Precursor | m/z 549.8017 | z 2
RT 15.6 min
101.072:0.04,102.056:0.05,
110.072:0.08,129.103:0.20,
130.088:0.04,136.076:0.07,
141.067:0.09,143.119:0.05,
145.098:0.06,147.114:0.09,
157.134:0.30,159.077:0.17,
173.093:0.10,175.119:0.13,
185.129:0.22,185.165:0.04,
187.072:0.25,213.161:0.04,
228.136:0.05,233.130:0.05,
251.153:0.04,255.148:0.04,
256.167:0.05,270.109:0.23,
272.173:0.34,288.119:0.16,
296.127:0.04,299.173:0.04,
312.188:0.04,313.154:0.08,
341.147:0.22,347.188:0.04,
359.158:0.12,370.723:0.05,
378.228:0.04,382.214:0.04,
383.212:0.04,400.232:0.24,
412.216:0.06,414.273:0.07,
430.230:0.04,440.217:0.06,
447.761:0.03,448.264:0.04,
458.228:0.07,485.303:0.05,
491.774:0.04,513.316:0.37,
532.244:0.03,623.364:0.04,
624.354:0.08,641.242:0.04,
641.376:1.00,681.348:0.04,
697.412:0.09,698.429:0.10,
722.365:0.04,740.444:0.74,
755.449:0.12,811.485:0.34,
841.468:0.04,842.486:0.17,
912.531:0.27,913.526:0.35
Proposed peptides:
- GETAVQLQPR: 99%
Chemical formula: C46H79N15O16
Calculated monoisotopic mass: 1097.5829 Da
Precursor mass error: +5.4 ppm
Intensity explained: 64%
Bonds covered: 8 of 9
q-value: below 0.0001
Source protein: DNA-binding response regulator (C3Y92_19765, A0A4P6HQY4)
Position in protein: 145-154
Order not fixed by the main ion series: G1-E2
Identified fragments: {"Q immonium": 101.072, "E immonium": 102.056, "int TA-CO": 145.098, "a2": 159.077, "int TA": 173.093, "y1": 175.119, "b2": 187.072, "int VQ": 228.136, "y2-NH3": 255.148, "b3-H2O": 270.109, "y2": 272.173, "b3": 288.119, "int AVQ": 299.173, "b4-H2O": 341.147, "b4": 359.158, "y6 2+": 370.723, "y3": 400.232, "a5": 430.230, "b5-H2O": 440.217, "y8-H2O 2+": 447.761, "y8-H2O 2+ isotope": 448.264, "b5": 458.228, "y4": 513.316, "y5-NH3": 624.354, "y5": 641.376, "y6": 740.444, "y7": 811.485, "y8": 912.531}

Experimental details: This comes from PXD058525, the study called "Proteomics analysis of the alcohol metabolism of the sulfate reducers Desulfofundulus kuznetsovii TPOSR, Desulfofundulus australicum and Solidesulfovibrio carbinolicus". Sample conditions: material: cells; genotype: wild type; treatment: electron donor: methanol; dose: 20 mM; medium: sulfate basal medium with cobalt and vitamin B12; time: mid-exponential phase. Digestion protease: trypsin. MS/MS on Orbitrap Exploris 480, fragmentation by HCD.